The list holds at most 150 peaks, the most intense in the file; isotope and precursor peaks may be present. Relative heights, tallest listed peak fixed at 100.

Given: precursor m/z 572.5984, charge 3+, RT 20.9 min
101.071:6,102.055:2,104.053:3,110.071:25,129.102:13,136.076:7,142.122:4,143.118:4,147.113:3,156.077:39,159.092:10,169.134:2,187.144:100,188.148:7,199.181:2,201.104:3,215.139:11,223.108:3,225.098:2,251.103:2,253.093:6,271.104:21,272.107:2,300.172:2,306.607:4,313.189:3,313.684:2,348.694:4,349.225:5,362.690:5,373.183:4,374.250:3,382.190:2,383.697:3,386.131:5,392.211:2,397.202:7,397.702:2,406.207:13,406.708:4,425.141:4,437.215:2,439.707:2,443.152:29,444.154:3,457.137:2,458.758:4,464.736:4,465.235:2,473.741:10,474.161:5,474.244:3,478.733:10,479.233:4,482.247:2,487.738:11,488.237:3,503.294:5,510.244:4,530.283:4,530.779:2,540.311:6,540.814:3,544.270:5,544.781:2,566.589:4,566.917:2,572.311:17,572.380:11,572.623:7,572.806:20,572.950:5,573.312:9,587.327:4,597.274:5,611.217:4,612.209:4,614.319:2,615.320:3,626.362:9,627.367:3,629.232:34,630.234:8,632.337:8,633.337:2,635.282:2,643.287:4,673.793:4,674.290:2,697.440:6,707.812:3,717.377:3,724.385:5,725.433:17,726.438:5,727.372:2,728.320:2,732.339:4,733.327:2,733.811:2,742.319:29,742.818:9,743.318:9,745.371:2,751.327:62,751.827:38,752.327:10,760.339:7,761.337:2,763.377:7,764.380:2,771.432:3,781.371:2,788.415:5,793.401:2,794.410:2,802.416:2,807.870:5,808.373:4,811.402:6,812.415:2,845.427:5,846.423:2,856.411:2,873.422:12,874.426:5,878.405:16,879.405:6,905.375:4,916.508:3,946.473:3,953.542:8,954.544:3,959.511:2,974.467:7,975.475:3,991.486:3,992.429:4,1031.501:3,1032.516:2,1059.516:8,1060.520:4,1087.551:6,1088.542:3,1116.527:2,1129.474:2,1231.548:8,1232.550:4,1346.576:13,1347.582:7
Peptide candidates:
- TISERHSYLWGDDH - confident, 99%
Theoretical neutral mass: 1714.7699 Da
Bonds covered: 13 of 13
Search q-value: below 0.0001
Source protein: Uncharacterized protein (Amuc_0743, B2UQ44)
Residues: 164-177
Order not fixed by the main ion series: none
Peak assignments: 102.06 imm. E, 110.07 imm. H, 136.08 imm. Y, 156.08 y1, 159.09 imm. W, 187.14 a2, 188.15 a2 isotope, 215.14 b2, 223.11 int. SY-CO, 225.10 int. HS, 251.10 int. SY, 253.09 y2-H2O, 271.10 y2, 272.11 y2 isotope, 300.17 int. LW, 362.69 b6++, 373.18 int. SER, 386.13 y3, 397.20 b7-H2O++, 397.70 b7-H2O++ isotope, 406.21 b7++, 406.71 b7++ isotope, 425.14 y4-H2O, 443.15 y4, 444.15 y4 isotope, 474.16 int. WGDD, 478.73 b8-H2O++, 479.23 b8-H2O++ isotope, 487.74 b8++, 488.24 b8++ isotope, 510.24 int. SERH, 566.59 precursor-H2O+++, 611.22 y5-H2O, 629.23 y5, 630.23 y5 isotope, 643.29 y10++, 707.81 y11++, 742.32 y6, 743.32 y6 isotope, 751.33 y12++, 751.83 y12++ isotope, 752.33 y12++ 2nd isotope, 793.40 b7-H2O, 794.41 b7-H2O isotope, 807.87 y13++, 808.37 y13++ isotope, 811.40 b7, 905.38 y7, 946.47 a8, 974.47 b8, 975.48 b8 isotope, 1087.55 b9, 1129.47 y9
Probable co-eluting peptide: IIRENVLDMEEARK (3+, m/z 572.64): 147.11 y1, 374.25 y3, 503.29 y4, 626.36 b5, 632.34 y5, 725.43 b6, 763.38 y6, 878.41 y7, 953.54 b8, 991.49 y8

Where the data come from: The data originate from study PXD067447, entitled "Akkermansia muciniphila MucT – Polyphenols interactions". Sample organism: Akkermansia muciniphila ATCC BAA-835. Recorded for this sample: strain: MucT (ATCC BAA-835); material: cells; medium: basal medium; treatment: vehicle control; time: 12 h. The digesting enzyme was trypsin. Mass spectrometer Orbitrap Exploris 480, fragmentation HCD.